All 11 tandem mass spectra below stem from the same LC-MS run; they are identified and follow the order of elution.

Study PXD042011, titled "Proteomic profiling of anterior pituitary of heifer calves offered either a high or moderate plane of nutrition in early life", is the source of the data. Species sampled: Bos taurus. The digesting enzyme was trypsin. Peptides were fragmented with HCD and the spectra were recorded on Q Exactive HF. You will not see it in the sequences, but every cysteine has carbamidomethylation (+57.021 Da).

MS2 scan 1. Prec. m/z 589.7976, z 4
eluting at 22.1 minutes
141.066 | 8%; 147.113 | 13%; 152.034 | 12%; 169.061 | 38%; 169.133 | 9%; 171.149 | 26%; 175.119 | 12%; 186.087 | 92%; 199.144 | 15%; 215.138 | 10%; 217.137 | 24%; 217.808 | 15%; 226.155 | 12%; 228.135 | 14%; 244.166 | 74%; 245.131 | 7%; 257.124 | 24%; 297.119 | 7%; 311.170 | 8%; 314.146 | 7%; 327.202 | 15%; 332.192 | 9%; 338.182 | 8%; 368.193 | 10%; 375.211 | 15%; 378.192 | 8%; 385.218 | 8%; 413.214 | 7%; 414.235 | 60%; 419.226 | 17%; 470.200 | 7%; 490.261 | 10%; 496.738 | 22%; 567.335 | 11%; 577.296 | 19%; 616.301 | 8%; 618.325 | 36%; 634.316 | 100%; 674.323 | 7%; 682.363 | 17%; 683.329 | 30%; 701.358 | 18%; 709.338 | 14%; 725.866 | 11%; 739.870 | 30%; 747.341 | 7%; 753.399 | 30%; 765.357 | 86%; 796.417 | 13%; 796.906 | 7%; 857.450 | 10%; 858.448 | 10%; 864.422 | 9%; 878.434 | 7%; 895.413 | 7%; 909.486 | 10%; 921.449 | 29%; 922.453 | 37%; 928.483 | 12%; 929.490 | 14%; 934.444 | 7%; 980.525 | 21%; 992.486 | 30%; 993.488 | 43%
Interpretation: LSHSGSQRPEQTGLLMGSASGGAK
Assignment confidence: good
PTMs: none | Elemental formula: C96H162N32O35S | Mass error: +0.5 ppm | Backbone bonds with an ion: 10 of 23 | From protein: Basal cell adhesion molecule (BCAM, Q9MZ08) | Observed mass: 2355.161 Da
What each peak is:
* 147.11 = y1
* 186.09 = internal-GGA
* 332.19 = y4
* 338.18 = b3
* 419.23 = y5
* 490.26 = y6
* 577.30 = y7
* 616.30 = y8-H2O
* 634.32 = y8
* 674.32 = b13-H2O++
* 683.33 = b13++
* 739.87 = b14++
* 747.34 = y9-H2O
* 765.36 = y9
* 796.42 = b15++
* 878.43 = y10

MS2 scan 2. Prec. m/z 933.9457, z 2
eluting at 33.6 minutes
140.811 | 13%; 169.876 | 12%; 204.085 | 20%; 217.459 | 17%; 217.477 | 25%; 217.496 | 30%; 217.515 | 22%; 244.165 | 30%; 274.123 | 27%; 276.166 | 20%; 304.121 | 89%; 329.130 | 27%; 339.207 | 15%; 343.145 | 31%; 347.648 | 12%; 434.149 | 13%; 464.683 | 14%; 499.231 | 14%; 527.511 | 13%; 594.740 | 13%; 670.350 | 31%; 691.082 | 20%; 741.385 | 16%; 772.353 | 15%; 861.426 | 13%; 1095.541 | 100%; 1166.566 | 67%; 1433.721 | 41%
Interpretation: LCCPAVAPQEAPAPETR
Assignment confidence: good
PTMs: only the fixed ones | Elemental formula: C78H127N23O26S2 | Mass error: +0.2 ppm | Backbone bonds with an ion: 7 of 16 | From protein: Zinc finger protein 428 (ZNF428, E1BJ55) | Observed mass: 1865.877 Da
What each peak is:
* 274.12 = b2
* 276.17 = y2
* 434.15 = b3
* 670.35 = y6
* 741.39 = y7
* 772.35 = b7
* 1095.54 = y10
* 1166.57 = y11
* 1433.72 = y14

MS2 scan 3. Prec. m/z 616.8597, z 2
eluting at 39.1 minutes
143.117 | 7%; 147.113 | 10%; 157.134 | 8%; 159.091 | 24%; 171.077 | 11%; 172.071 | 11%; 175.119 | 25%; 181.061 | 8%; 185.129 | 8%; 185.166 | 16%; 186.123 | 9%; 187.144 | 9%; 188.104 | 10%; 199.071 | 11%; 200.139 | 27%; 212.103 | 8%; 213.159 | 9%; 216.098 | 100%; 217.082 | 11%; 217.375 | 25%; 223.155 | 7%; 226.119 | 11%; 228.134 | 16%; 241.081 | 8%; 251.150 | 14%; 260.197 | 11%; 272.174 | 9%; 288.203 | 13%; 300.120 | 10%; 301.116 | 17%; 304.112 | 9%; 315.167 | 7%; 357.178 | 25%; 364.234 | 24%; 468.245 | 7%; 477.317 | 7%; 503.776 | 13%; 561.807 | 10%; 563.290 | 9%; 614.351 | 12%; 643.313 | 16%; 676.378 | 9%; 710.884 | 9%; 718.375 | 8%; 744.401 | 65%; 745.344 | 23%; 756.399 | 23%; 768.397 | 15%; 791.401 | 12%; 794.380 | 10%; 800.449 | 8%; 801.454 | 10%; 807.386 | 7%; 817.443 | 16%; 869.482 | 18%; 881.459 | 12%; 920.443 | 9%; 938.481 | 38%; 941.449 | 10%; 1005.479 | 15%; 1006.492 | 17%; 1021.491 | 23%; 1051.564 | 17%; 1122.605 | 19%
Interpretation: ILHLLGQEGPR
Assignment confidence: good
PTMs: none | Elemental formula: C55H93N17O15 | Mass error: +0.9 ppm | Backbone bonds with an ion: 6 of 10 | From protein: Coatomer subunit gamma-1 (COPG1, P53620) | Observed mass: 1231.705 Da
What each peak is:
* 175.12 = y1
* 272.17 = y2
* 364.23 = b3
* 477.32 = b4
* 503.78 = y9++
* 643.31 = y6
* 756.40 = y7
* 869.48 = y8

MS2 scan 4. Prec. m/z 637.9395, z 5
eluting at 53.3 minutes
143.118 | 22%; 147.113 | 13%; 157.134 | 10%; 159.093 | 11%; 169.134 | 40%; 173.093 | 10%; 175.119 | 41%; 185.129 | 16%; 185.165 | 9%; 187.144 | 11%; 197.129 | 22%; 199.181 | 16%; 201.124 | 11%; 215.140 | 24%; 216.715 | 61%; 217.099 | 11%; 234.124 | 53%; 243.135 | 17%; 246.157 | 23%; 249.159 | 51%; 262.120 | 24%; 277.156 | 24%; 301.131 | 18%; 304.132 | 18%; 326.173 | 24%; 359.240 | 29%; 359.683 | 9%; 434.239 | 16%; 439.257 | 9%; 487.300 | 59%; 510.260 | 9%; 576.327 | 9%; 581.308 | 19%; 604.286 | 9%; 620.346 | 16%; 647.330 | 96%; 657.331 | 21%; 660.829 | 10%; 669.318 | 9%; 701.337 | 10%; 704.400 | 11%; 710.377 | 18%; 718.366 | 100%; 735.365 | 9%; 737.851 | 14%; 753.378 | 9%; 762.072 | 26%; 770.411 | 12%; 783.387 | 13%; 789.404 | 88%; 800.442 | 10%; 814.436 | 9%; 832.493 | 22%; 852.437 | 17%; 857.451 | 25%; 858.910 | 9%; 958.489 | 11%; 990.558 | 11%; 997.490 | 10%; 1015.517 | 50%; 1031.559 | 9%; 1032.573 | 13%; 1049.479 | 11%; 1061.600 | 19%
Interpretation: ALLHSACVKPGESVLVHGASGGVGIAACQIAR
Assignment confidence: good
PTMs: only the fixed ones | Elemental formula: C136H229N43O41S2 | Mass error: +0.4 ppm | Backbone bonds with an ion: 11 of 31 | From protein: Zeta-crystallin (CRYZ, O97764) | Observed mass: 3184.661 Da
What each peak is:
* 157.13 = a2
* 175.12 = y1
* 185.13 = b2
* 246.16 = y2
* 359.24 = y3
* 359.68 = y6++
* 487.30 = y4
* 647.33 = y5
* 657.33 = y14-NH3++
* 701.34 = y6-NH3
* 718.37 = y6
* 735.37 = b7-H2O
* 753.38 = b7
* 762.07 = b24+++
* 789.40 = y7
* 852.44 = b8

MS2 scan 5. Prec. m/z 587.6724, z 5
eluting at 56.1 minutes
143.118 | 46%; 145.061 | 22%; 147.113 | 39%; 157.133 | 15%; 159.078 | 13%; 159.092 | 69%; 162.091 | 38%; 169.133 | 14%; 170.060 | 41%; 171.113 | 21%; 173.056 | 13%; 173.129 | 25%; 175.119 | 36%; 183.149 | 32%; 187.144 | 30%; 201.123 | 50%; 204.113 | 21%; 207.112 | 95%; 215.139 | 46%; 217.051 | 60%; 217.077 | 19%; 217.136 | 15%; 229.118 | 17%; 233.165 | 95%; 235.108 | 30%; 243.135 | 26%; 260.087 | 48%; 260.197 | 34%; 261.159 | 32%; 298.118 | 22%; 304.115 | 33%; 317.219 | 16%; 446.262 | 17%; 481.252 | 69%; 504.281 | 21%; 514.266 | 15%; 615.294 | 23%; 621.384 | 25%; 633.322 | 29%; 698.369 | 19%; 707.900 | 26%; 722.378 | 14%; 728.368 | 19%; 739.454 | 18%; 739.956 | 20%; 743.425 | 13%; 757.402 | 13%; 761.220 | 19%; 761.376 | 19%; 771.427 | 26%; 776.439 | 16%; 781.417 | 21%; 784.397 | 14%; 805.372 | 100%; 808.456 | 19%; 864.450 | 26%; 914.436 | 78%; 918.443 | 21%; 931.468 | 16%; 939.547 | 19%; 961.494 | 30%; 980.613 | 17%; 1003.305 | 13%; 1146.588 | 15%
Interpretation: FSGDLDDQTCREDLHTLFSNHGEIK
Assignment confidence: good
PTMs: only the fixed ones | Elemental formula: C124H188N36O45S | Mass error: +0.2 ppm | Backbone bonds with an ion: 7 of 24 | From protein: Lupus La protein homolog (SSB, P10881) | Observed mass: 2933.326 Da
What each peak is:
* 147.11 = y1
* 207.11 = a2
* 235.11 = b2
* 260.09 = internal-SGD
* 260.20 = y2
* 446.26 = y4
* 514.27 = y9-NH3++
* 633.32 = y11-NH3++
* 698.37 = y12++
* 784.40 = y7
* 914.44 = y8-NH3
* 931.47 = y8

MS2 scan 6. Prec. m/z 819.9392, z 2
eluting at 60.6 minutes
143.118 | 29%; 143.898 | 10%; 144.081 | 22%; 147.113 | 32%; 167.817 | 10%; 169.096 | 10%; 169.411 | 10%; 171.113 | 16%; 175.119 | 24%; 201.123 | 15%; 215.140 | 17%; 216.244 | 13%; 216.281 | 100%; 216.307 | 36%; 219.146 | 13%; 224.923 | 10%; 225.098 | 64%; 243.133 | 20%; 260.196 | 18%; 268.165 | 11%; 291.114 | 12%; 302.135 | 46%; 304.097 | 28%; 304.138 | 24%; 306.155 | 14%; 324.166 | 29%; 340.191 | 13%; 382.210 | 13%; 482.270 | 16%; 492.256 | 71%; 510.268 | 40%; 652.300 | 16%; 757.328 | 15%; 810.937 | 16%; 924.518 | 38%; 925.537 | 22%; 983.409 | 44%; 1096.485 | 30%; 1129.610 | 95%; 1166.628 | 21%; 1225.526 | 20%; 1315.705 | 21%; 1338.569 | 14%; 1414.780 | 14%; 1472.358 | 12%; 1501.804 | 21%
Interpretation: HSVSVPAGSSLEDILK
Assignment confidence: good
PTMs: none | Elemental formula: C71H119N19O25 | Mass error: +0.9 ppm | Backbone bonds with an ion: 6 of 15 | From protein: Transcobalamin-2 (TCN2, Q9XSC9) | Observed mass: 1637.864 Da
What each peak is:
* 147.11 = y1
* 225.10 = b2
* 260.20 = y2
* 268.17 = internal-VPA
* 306.16 = b3-H2O
* 324.17 = b3
* 482.27 = a5
* 492.26 = b5-H2O
* 510.27 = b5
* 810.94 = parent-H2O++
* 1129.61 = y11
* 1315.71 = y13
* 1414.78 = y14
* 1501.80 = y15

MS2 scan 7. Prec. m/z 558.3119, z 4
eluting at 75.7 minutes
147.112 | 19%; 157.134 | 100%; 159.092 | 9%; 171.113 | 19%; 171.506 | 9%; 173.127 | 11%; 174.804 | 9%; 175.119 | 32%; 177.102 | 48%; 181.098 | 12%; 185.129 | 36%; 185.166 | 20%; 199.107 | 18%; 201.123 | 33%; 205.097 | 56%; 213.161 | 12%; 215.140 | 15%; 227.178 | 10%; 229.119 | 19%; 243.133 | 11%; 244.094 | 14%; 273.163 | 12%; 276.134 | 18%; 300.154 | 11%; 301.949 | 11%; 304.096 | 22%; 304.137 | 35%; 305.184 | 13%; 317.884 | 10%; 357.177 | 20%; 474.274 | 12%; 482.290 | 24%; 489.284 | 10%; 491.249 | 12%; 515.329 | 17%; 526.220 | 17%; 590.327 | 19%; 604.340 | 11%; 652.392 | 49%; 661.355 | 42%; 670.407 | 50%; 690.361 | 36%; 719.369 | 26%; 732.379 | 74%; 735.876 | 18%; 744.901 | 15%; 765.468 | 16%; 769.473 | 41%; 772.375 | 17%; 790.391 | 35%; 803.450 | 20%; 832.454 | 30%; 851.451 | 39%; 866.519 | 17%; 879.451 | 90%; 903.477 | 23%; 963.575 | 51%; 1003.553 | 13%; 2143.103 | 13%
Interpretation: RFLNSGGFIGFAPTIHQIVR
Assignment confidence: good
PTMs: none | Elemental formula: C104H160N30O25 | Mass error: +0.6 ppm | Backbone bonds with an ion: 8 of 19 | From protein: procollagen-lysine 5-dioxygenase (PLOD3, F1MET0) | Observed mass: 2229.218 Da
What each peak is:
* 175.12 = y1
* 276.13 = internal-GFA
* 482.29 = y8++
* 515.33 = y4
* 652.39 = y5
* 732.38 = b7
* 765.47 = y6
* 851.45 = a8
* 866.52 = y7
* 879.45 = b8
* 963.58 = y8

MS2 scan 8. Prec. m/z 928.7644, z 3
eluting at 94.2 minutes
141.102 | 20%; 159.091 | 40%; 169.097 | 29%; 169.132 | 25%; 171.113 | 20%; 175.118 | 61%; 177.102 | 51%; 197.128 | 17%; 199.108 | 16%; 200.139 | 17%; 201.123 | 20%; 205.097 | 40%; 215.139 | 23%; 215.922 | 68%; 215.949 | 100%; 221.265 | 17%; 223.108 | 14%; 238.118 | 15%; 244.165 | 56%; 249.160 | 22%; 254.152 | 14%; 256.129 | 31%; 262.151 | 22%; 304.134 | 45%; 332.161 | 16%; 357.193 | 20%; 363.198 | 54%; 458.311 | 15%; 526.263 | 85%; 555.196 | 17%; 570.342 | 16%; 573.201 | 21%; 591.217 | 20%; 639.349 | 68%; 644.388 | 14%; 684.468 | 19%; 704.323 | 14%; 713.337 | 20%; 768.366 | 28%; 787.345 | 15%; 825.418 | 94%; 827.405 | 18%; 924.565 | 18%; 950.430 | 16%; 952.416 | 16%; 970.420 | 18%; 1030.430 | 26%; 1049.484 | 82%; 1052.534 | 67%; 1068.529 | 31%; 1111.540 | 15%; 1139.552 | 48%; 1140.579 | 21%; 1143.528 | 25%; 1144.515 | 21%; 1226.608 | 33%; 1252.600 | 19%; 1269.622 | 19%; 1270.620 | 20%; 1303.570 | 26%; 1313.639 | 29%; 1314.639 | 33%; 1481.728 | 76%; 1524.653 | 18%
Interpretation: GSSGACAPVGWLCPASSSNLWLYTSR
Assignment confidence: firm
PTMs: only the fixed ones | Elemental formula: C121H182N34O38S2 | Mass error: -2.9 ppm | Backbone bonds with an ion: 14 of 25 | From protein: Cadherin EGF LAG seven-pass G-type receptor 2 (CELSR2, G3MXZ5) | Observed mass: 2783.271 Da
What each peak is:
* 159.09 = immonium W
* 175.12 = y1
* 238.12 = internal-PAS-H2O
* 256.13 = internal-PAS
* 262.15 = y2
* 357.19 = internal-GWL
* 363.20 = y3
* 526.26 = y4
* 573.20 = b7-H2O
* 591.22 = b7
* 639.35 = y5
* 713.34 = internal-PVGWLC
* 787.35 = b9
* 825.42 = y6
* 1030.43 = b11
* 1052.53 = y8
* 1143.53 = b12
* 1226.61 = y10
* 1303.57 = b13
* 1313.64 = y11
* 1314.64 = y11 isotope
* 1481.73 = y13

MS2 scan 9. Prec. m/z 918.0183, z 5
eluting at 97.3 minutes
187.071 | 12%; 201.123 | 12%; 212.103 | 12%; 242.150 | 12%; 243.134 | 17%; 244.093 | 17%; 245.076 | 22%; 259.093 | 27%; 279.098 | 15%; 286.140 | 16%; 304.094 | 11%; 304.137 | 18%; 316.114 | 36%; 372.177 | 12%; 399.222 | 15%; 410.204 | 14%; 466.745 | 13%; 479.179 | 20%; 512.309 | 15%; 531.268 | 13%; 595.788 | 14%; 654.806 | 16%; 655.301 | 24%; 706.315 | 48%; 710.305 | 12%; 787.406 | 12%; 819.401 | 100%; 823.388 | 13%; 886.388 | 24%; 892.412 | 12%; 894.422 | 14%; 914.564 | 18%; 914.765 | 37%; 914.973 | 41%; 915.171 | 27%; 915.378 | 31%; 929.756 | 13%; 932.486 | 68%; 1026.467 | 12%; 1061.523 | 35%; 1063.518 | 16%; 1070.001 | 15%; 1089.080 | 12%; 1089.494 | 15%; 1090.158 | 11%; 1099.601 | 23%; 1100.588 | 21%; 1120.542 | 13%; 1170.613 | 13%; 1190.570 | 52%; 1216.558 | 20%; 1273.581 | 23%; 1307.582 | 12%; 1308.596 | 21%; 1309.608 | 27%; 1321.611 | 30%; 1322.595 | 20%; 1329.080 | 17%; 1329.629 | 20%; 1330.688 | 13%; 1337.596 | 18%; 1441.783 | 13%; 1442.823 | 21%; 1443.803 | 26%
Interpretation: DRAEAYLIEEMYDEAIQDYETAQEHNENDQQIREGLEK
Assignment confidence: good
PTMs: none | Elemental formula: C193H293N53O75S | Mass error: +1.9 ppm | Backbone bonds with an ion: 10 of 37 | From protein: DnaJ homolog subfamily C member 3 (DNAJC3, Q27968) | Observed mass: 4585.055 Da
What each peak is:
* 316.11 = internal-DEA
* 372.18 = internal-IEE
* 410.20 = b7++
* 466.75 = b8++
* 479.18 = internal-YDEA
* 531.27 = b9++
* 595.79 = b10++
* 706.32 = b6
* 819.40 = b7
* 929.76 = y23+++
* 932.49 = b8
* 1061.52 = b9
* 1070.00 = y18++
* 1190.57 = b10
* 1273.58 = y21++
* 1321.61 = b11
* 1329.08 = y22-NH3++
* 1337.60 = y22++
Another precursor seems to contribute: DAVLLLFANKQDLPNAMAISEMTDK [z=3] - b2 187.07, b3 286.14, b4 399.22, b5 512.31, y6 710.31, y7 823.39, y8 894.42

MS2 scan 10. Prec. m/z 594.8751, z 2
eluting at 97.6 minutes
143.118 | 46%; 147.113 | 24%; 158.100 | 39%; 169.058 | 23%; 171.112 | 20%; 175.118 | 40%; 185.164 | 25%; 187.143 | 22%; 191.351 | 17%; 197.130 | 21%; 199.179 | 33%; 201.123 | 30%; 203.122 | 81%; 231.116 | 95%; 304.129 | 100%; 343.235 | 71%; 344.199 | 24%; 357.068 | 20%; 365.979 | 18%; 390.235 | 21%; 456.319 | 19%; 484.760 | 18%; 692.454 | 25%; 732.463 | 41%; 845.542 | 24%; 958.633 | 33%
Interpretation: MVLIYLLPVK
Assignment confidence: firm
PTMs: none | Elemental formula: C59H101N11O12S | Mass error: +0.4 ppm | Backbone bonds with an ion: 6 of 9 | From protein: PCI domain-containing protein 2 (PCID2, Q2TBN6) | Observed mass: 1187.736 Da
What each peak is:
* 147.11 = y1
* 197.13 = internal-PV
* 203.12 = a2
* 231.12 = b2
* 343.24 = y3
* 344.20 = b3
* 456.32 = y4
* 732.46 = y6
* 845.54 = y7
* 958.63 = y8

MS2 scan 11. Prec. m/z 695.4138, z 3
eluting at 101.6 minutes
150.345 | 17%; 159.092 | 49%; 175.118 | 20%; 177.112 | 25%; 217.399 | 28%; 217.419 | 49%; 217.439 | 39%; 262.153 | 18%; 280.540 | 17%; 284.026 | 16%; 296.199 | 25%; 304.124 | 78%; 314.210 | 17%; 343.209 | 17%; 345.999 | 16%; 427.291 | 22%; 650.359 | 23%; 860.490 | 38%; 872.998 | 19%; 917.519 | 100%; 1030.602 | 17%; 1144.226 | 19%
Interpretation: ISLLLIQSWLGPLQFLSR
Assignment confidence: good
PTMs: none | Elemental formula: C100H162N24O24 | Mass error: +0.1 ppm | Backbone bonds with an ion: 8 of 17 | Observed mass: 2083.220 Da
What each peak is:
* 159.09 = immonium W
* 175.12 = y1
* 262.15 = y2
* 296.20 = b3-H2O
* 314.21 = b3
* 427.29 = b4
* 650.36 = y5
* 860.49 = y7
* 917.52 = y8
* 1030.60 = y9